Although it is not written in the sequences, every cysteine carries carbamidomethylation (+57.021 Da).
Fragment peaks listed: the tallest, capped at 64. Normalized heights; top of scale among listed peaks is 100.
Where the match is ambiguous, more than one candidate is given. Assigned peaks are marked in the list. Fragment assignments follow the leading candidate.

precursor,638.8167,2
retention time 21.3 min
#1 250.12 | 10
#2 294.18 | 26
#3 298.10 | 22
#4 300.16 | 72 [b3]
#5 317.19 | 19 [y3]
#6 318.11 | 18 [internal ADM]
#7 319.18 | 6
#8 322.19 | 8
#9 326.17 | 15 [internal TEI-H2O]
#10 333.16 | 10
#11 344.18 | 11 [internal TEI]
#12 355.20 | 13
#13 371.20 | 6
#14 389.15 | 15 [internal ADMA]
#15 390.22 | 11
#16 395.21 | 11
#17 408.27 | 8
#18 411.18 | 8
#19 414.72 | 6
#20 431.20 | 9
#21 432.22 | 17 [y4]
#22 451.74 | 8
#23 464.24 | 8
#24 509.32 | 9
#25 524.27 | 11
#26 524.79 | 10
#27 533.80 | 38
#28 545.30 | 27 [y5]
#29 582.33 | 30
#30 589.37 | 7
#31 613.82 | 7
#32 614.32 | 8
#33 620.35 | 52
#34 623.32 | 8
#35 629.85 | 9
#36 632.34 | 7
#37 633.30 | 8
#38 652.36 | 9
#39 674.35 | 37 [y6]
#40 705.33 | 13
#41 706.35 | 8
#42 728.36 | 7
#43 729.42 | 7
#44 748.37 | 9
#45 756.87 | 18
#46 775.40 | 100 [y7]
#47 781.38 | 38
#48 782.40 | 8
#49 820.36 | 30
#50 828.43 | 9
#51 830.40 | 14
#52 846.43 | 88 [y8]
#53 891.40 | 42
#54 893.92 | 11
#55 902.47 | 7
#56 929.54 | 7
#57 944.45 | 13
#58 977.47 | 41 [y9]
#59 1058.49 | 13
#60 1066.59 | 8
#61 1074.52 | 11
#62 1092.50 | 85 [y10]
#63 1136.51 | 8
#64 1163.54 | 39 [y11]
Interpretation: IADMATEIDAAR 0.99
Chemical formula: C52H89N15O20S | Monoisotopic mass: 1275.6129 Da | Explained intensity: 47% | Bonds covered: 9 of 11 | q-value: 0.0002 | From protein: Cyclohexane-1-carbonyl-CoA dehydrogenase (MXAN_3797, Q1D5U4) | Residues: 285-296 | Organism: Myxococcus xanthus | Order not fixed by the main ion series: A10-R12

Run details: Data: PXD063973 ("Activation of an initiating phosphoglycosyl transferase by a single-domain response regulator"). The biological material was derived from Myxococcus xanthus DK 1622. Sample conditions: strain: DK1622 background; material: cells. Enzymatic digestion was performed using trypsin. Mass spectrometer: Orbitrap Exploris 480. Fragmentation method: HCD.